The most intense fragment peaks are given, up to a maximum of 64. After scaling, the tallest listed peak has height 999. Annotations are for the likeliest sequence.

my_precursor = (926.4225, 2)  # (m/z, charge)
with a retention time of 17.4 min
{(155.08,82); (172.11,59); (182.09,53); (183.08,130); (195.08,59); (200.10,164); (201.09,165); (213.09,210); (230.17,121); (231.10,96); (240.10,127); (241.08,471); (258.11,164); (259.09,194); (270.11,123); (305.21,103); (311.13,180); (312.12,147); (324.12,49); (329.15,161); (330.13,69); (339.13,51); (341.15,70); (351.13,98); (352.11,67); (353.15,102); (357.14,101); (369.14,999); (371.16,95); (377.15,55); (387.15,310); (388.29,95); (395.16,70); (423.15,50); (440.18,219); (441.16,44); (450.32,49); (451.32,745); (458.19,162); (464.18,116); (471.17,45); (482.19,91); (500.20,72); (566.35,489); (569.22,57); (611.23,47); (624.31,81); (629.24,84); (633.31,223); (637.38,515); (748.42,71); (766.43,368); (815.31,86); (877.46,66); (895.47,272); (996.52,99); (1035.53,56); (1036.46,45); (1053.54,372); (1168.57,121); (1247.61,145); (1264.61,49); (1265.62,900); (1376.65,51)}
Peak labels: y1 +K[TMTpro] at 451.32, y2 +D at 566.35, y3 +A at 637.38, y4 +E at 766.43, y5 +E at 895.47, y6 +T at 996.52, y7 +G at 1053.54, y8 +D at 1168.57, y9 +P at 1265.62, y9++ at 633.31, b2 +EE at 259.09, b3 +Q at 387.15, b4 +A at 458.19, y4-H2O at 748.42, y5-H2O at 877.46, y7-H2O at 1035.53, y9-H2O at 1247.61, y9-H2O++ at 624.31, y10-H2O at 1376.65, b2-H2O at 241.08, b3-H2O at 369.14, b4-H2O at 440.18, b4-NH3 at 441.16, b5-H2O at 569.22, a2 at 231.10, internal-QA-CO at 172.11, internal-AE-H2O at 183.08, internal-QA at 200.10, internal-AE at 201.09, internal-PD at 213.09, internal-EQ-H2O at 240.10, internal-EQ at 258.11, internal-PDG at 270.11, internal-EQA-H2O at 311.13, internal-EEA-H2O at 312.12, internal-EQA at 329.15, internal-EEA at 330.13, internal-PDGT at 371.16, internal-PDGTE at 500.20, internal-PDGTEE at 629.24, intact tag at 305.21
Plausible peptides:
* EEQAEPDGTEEADK[TMTpro]: 99%
Mass error: -2.0 ppm; Backbone bonds with an ion: 12 of 13; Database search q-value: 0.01; Protein: Myosin-7 (Myh7, Q91Z83); Protein's organism: Mus musculus; Neutral mass: 1850.830 Da; Residues the ladder does not order: none

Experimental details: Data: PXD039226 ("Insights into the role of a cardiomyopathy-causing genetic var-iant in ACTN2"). Sample species: Mus musculus. The sample: strain: C57BL/6J; material: embryonic heart ventricle; time: embryonic day 15.5; multiplexed genotypes: wild type and homozygous Actn2 p.Met228Thr (6 each). Digestion of the proteins employed trypsin. Measurements were performed with Q Exactive HF as the instrument.